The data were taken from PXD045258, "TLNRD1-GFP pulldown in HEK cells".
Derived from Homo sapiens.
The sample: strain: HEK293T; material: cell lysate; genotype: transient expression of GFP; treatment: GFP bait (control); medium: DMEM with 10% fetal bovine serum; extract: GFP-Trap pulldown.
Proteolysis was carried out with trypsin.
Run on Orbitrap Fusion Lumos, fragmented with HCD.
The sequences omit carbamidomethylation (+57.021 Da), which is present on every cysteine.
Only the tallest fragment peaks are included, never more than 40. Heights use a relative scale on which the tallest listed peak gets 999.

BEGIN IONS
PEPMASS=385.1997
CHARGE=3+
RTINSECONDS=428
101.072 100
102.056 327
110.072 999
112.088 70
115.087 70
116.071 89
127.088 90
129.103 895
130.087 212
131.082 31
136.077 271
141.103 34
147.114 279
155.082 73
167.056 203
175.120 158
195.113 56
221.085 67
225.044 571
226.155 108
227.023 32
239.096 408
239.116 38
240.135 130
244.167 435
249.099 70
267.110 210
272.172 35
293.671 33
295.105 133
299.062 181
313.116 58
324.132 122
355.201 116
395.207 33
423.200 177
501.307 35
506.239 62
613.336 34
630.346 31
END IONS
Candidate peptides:
1. HEGVTEKEPK, high
PTMs: none; Precursor error: -0.2 ppm; Intensity explained: 59%; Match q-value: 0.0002; Taxon: Homo sapiens
Annotation:
* 147.114 = y1
* 244.167 = y2
* 501.307 = y4
* 630.346 = y5
* 267.110 = b2
* 324.132 = b3
* 423.200 = b4
* 129.103 = y1-H2O
* 130.087 = y1-NH3
* 226.155 = y2-H2O
* 355.201 = y3-H2O
* 249.099 = b2-H2O
* 506.239 = b5-H2O
* 239.116 = a2
* 395.207 = a4
* 102.056 = imm E
* 110.072 = imm H